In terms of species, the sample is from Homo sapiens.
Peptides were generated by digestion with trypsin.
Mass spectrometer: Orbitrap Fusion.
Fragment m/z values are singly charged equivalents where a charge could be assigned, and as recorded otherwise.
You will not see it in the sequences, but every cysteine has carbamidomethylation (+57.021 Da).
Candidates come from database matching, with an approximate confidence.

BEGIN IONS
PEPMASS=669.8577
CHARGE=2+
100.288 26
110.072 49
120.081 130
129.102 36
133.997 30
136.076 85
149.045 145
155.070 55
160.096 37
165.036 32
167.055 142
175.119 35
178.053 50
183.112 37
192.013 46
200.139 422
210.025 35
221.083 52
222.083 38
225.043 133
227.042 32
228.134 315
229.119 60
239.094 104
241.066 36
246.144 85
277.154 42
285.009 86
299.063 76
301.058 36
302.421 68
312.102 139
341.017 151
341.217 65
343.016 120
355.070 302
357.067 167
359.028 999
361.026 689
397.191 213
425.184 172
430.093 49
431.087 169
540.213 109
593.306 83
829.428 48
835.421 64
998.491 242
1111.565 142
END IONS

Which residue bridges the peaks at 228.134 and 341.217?
The observed gap, 113.083, agrees with the residue mass of leucine or isoleucine (L/I), 113.084.

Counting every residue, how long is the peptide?
Its length is 11 residues.

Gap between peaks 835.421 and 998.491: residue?
The gap comes to 163.070. The residue that fits is tyrosine (Y), residue mass 163.063.

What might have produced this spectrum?
1. NILYLQ[+0.9840]MSSLR	confident, 98%

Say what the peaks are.
immonium Y = 136.08, y1 = 175.12, a2 = 200.14, b2 = 228.13, b3 = 341.22, y5 = 593.31, y7 = 835.42, y8 = 998.49, y9 = 1111.57

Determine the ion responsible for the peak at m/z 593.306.
The peak at m/z 593.306 is y5: the last 5 residues (MSSLR), charge 1+.